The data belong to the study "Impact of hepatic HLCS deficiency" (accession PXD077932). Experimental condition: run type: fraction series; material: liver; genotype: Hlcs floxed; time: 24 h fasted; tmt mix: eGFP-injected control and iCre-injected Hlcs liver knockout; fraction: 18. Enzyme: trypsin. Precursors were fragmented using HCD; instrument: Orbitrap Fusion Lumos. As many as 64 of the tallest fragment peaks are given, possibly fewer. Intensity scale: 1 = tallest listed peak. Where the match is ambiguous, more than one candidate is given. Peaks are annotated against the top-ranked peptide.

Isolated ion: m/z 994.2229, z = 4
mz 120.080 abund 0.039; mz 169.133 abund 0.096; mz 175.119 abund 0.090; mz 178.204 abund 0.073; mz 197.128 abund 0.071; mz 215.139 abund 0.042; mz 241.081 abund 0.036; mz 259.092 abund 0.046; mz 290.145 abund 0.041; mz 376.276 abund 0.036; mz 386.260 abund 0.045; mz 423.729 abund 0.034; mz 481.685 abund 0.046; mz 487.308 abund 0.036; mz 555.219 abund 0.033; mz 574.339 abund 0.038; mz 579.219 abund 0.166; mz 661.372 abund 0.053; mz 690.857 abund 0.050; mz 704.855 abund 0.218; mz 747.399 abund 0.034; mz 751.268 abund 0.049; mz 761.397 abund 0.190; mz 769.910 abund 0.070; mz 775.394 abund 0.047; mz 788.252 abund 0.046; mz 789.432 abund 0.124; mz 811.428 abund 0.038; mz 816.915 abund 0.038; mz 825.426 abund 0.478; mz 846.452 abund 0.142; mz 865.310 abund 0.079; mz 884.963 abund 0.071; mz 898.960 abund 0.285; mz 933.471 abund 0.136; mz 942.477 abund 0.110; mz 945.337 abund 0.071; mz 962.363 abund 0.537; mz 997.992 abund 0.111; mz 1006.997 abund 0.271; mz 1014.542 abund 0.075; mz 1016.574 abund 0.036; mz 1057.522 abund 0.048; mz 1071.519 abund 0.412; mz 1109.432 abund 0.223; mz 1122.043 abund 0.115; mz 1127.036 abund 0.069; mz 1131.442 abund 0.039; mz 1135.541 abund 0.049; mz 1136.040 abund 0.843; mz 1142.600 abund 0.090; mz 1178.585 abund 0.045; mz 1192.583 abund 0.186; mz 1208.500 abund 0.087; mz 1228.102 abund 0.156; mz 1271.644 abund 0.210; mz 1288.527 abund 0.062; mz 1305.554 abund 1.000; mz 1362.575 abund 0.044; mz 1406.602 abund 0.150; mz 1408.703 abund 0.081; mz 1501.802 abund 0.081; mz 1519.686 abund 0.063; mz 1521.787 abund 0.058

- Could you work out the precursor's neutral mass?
  Computed: 3972.862 Da. Method: (m/z − 1.00728) × 4.

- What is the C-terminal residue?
  Arginine [R].

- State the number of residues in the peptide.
  34 amino acid residues.

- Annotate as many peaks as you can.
  y1+: 175.12
y2+: 290.15
y4+: 579.22
y6+: 751.27
y7+: 865.31
y8+: 962.36
y8++: 481.69
y9+: 1109.43
y9++: 555.22
y10+: 1208.50
y11+: 1305.55
y12+: 1406.60
y13+: 1519.69
b2+: 386.26
b3+: 487.31
b4+: 574.34
b5+: 661.37
b6+: 789.43
b7+: 846.45
b9+: 1014.54
b10+: 1142.60
b11+: 1271.64
b12+: 1408.70
b12++: 704.86
b13+: 1521.79
b13++: 761.40
b14++: 825.43
b15++: 898.96
b16++: 942.48
b17++: 1007.00
b18++: 1071.52
b19++: 1136.04
b20++: 1192.58
b21++: 1228.10
y8-NH3+: 945.34
y11-NH3+: 1288.53
b14-NH3++: 816.92
b16-H2O++: 933.47
b17-H2O++: 997.99
b19-H2O++: 1127.04
int PV-CO: 169.13
int PV: 197.13
int LT: 215.14
int EE-H2O: 241.08
int EE: 259.09
imm(F): 120.08

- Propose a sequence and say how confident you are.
  [+229.1629]-GVTSSQGPAQEHLQFSEEELALTPVFPNGDC[+57.0215]EDR
Conf.: secure, 99%

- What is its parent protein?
  Uncharacterized protein C2orf72 homolog (Q9CYS6), residues 231 to 264; the same sequence is also encoded elsewhere (other genes: 1).

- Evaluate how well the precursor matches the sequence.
  The expected m/z is 994.2232, making the error -0.3 ppm.

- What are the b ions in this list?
  b2, b3, b4, b5, b6, b7, b9, b10, b11, b12, b13, b14, b15, b16, b17, b18, b19, b20 and b21.

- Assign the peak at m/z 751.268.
  Peak at m/z 751.268, assigned y6+: the last 6 residues (GDCEDR), charge 1+.